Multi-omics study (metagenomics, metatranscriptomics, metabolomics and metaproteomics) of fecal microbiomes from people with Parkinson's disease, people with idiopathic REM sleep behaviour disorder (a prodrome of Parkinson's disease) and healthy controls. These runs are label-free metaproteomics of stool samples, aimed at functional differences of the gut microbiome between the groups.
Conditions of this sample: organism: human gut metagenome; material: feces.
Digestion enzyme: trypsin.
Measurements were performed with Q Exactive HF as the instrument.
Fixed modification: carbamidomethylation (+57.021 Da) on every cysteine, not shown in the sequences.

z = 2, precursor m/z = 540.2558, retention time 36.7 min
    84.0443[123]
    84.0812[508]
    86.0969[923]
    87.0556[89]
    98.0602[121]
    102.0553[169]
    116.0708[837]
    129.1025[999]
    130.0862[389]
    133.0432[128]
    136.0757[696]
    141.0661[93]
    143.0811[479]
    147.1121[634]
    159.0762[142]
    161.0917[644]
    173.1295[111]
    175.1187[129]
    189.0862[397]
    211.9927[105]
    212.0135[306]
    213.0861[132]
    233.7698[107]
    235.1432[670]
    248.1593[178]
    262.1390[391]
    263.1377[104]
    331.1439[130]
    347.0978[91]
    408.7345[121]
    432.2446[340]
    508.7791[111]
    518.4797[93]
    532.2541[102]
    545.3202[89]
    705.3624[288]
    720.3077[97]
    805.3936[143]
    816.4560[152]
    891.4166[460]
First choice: STGECLGIDK (0.99)
PTMs: only the fixed ones
Calculated monoisotopic mass: 1078.4965 Da
Error: +0.5 ppm
Explained intensity: 57%
Bonds covered: 6 of 9
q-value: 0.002
Identified fragments:
mz,ion
147.1121,y1
262.1390,y2
432.2446,y4
545.3202,y5
705.3624,y6
891.4166,y8
189.0862,b2
129.1025,y1-H2O
130.0862,y1-NH3
161.0917,a2
331.1439,internal CLG
347.0978,internal GEC
84.0443,Imm-E-H2O
84.0812,Imm-K-NH3
86.0969,Imm-L/I
102.0553,Imm-E
133.0432,Imm-C(cam)